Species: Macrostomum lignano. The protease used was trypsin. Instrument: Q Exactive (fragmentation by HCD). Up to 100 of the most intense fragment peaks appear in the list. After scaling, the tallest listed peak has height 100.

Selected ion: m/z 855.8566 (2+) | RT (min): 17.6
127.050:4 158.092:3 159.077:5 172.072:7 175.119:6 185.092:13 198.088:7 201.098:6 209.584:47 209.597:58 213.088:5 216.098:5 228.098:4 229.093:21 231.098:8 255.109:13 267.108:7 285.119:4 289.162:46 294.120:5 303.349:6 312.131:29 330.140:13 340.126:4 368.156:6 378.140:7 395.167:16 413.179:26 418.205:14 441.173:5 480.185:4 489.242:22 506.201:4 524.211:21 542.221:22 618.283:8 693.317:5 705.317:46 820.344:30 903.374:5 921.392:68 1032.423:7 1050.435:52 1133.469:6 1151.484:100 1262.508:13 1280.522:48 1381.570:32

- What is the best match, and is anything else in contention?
  GGGGTTETETDSEAEGGR (99%)

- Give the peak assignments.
  y1 175.119
y3 289.162
y4 418.205
y5 489.242
y6 618.283
y7 705.317
y8 820.344
y9 921.392
y10 1050.435
y11 1151.484
y12 1280.522
y13 1381.570
b3 172.072
b4 229.093
b5 330.140
y1-17 158.092
y9-18 903.374
y10-18 1032.423
y11-18 1133.469
y12-18 1262.508
b5-18 312.131
b6-18 413.179
b7-18 542.221
a4 201.098
int. GT 159.077
int. GGT-18 198.088
int. TE-18 213.088
int. GGT 216.098
int. TE 231.098

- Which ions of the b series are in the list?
  b3, b4 and b5.